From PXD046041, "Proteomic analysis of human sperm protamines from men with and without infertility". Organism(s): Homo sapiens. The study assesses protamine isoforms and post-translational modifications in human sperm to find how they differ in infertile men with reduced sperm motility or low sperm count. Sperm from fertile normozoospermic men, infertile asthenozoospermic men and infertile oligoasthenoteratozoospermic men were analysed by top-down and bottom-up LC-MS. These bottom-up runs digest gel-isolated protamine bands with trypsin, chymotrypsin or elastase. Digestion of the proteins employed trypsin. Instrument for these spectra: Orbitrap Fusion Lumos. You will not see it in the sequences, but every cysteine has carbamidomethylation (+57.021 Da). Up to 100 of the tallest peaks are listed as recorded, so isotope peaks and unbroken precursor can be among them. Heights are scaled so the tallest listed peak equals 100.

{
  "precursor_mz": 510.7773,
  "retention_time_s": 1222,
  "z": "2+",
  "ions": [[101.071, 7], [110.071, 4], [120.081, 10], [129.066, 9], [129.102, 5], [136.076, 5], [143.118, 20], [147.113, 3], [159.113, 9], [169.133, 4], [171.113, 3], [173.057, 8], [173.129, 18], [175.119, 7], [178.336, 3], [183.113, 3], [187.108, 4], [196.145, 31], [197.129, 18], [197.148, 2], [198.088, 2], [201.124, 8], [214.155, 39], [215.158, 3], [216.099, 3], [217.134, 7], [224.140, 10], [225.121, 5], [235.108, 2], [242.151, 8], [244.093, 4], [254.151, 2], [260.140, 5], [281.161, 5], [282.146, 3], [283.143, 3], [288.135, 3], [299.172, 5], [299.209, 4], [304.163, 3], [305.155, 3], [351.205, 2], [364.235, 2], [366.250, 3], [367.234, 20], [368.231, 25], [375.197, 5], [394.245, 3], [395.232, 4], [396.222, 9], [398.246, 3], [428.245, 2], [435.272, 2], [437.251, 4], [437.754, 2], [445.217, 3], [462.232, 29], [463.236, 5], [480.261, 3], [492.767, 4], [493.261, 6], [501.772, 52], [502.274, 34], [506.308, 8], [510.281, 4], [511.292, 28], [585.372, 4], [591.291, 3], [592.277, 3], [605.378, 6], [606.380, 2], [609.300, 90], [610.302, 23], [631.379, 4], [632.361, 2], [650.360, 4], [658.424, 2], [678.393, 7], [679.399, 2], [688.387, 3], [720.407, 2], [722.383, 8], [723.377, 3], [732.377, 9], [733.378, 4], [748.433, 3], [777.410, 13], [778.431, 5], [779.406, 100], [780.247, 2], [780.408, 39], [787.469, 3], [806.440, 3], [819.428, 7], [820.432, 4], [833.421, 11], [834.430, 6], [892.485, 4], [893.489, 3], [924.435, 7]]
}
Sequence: QIGIFSARE
Assignment confidence: 0.99
Theoretical neutral mass: 1019.5400 Da | Precursor error: +0.1 ppm | Share of listed intensity explained: 57% | Bond coverage: 8 of 8 | Protein: CD177 antigen (CD177, Q8N6Q3) | Position in protein: 386-394 | Species: Homo sapiens | Termini: one end was not made by the enzyme
Peak annotations: 101.071 a1 | 120.081 imm(F) | 143.118 int IG-CO | 171.113 int IG | 214.155 a2 | 215.158 a2 M+1 | 224.140 b2-H2O | 225.121 b2-NH3 | 235.108 int FS | 242.151 b2 | 281.161 b3-H2O | 282.146 b3-NH3 | 299.172 b3 | 304.163 y2 | 305.155 y5++ | 375.197 y3 | 394.245 b4-H2O | 395.232 b4-NH3 | 428.245 b8-H2O++ | 437.251 b8++ | 437.754 b8++ M+1 | 462.232 y4 | 463.236 y4 M+1 | 501.772 p-H2O++ | 502.274 p-H2O++ M+1 | 591.291 y5-H2O | 592.277 y5-NH3 | 609.300 y5 | 610.302 y5 M+1 | 722.383 y6 | 779.406 y7 | 780.408 y7 M+1 | 892.485 y8 | 893.489 y8 M+1